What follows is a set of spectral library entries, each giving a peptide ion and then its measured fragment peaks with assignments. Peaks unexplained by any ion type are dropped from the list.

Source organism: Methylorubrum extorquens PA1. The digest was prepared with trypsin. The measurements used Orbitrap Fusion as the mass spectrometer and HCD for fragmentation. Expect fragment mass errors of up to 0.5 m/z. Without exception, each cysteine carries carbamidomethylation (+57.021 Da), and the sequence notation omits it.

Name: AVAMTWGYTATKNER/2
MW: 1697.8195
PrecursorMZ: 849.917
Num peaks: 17
175.2 25 y1
242.1 71 b3
474.2 19 b5
520.2 45 y9(2+)
630.3 27 y5-NH3
647.2 37 y5
663.9 28 y11(2+)
699.4 19 b7-H2O
718.4 28 y6
764.9 32 y13(2+)
819.5 26 y7
841.2 57 precursor-H2O(2+)
982.7 35 y8
1039.6 100 y9
1040.6 19 y9 M+1
1225.7 52 y10
1326.7 33 y11
Match confidence: 99%

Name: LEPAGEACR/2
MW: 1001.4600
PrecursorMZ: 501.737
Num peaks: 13
215.1 23 a2
243.1 14 b2
322.2 4 b3-H2O
335.2 3 y2
380.7 100 y7(2+)
406.2 10 y3
535.3 3 y4
592.2 38 y5
593.3 6 y5 M+1
663.3 27 y6
664.3 7 y6 M+1
760.4 36 y7
761.3 9 y7 M+1
Match confidence: 99%

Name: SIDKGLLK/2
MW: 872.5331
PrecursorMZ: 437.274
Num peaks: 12
129.2 48 y1-H2O
147.2 20 y1
173.1 100 a2
201.0 14 b2
260.2 8 y2
426.2 6 b4-H2O
430.3 53 y4
431.3 17 y4 M+1
558.5 13 y5
614.4 9 b6
673.4 49 y6
674.5 13 y6 M+1
Match confidence: 99%